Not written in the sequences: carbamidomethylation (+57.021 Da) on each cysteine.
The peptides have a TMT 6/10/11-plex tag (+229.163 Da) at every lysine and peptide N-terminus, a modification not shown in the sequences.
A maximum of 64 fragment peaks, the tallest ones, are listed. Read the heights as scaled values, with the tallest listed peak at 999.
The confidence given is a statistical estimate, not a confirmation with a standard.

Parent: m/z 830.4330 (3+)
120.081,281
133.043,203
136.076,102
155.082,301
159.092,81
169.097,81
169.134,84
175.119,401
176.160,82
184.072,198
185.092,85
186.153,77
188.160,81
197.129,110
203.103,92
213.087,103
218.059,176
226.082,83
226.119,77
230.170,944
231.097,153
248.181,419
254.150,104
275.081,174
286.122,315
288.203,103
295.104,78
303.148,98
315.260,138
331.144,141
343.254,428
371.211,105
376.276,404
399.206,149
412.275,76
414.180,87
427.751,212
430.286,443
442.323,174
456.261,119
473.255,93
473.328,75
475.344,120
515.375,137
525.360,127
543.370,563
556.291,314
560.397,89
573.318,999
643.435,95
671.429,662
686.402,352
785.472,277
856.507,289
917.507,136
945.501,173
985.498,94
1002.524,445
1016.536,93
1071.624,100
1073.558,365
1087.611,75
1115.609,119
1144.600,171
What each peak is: 133.043: immonium C(cam); 155.082: internal PG; 175.119: y_1; 203.103: internal TE-CO; 213.087: internal TE-H2O; 218.059: internal CG; 230.170: tag ion; 231.097: internal TE; 275.081: internal NC; 286.122: internal PGM; 288.203: y_2; 315.260: a_1; 331.144: internal CGL; 343.254: b_1; 399.206: internal LPGM; 412.275: b_2-H2O; 430.286: b_2; 515.375: a_3; 525.360: b_3-H2O; 543.370: b_3; 556.291: y_5-NH3; 573.318: y_5; 643.435: a_4; 671.429: b_4; 686.402: y_6; 785.472: b_5; 856.507: y_8; 917.507: a_6; 945.501: b_6; 985.498: b_7-NH3; 1002.524: b_7; 1016.536: y_9; 1073.558: y_10; 1087.611: a_8; 1115.609: b_8; 1144.600: y_11
Call: LSLQNCGLTEAGCGILPGMLR (very strong)
Mods: only the fixed ones
Elemental formula: C102[13C]4H182N29[15N]O32S3
Mass error: -1.3 ppm
Matched intensity: 73%
Backbone bonds with an ion: 16 of 20
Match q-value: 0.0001

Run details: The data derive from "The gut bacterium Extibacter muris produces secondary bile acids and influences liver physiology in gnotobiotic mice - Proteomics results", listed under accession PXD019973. The origin of the sample is Mus musculus. Conditions of this sample: material: liver. Enzyme used for proteolysis: trypsin. Which instrument? Q Exactive HF.